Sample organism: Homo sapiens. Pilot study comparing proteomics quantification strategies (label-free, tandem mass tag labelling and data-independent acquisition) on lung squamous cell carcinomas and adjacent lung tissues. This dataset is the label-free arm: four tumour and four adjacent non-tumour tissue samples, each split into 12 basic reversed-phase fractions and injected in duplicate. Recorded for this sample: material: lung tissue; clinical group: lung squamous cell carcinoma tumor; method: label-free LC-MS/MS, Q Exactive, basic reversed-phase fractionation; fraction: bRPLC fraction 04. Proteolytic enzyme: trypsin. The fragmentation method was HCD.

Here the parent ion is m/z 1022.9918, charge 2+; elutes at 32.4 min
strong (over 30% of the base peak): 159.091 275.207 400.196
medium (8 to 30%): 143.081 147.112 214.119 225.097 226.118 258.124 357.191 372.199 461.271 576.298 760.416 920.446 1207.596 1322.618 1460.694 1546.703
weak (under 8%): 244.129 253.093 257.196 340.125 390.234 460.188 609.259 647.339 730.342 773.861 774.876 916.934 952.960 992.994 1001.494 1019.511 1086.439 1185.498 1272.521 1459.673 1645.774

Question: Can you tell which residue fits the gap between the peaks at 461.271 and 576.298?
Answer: Measured gap 115.027 versus residue mass 115.027: a match to aspartate (D).

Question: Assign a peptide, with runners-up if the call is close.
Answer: [+43.0058]-VAWVSHDSTVC[+57.0215]LADADKK (99%)

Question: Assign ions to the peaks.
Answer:
143.081: b1
147.112: y1
159.091: Imm-W
214.119: b2
225.097: SH internal
244.129: DK internal
253.093: HD internal
257.196: y2-H2O
258.124: AW internal
275.207: y2
340.125: SHD internal
357.191: AWV internal
372.199: a3
390.234: y3
400.196: b3
461.271: y4
576.298: y5
647.339: y6
730.342: y13(2+)
760.416: y7
773.861: y14(2+)
920.446: y8
1001.494: y9-H2O
1019.511: y9
1207.596: y11
1322.618: y12
1459.673: y13
1546.703: y14
1645.774: y15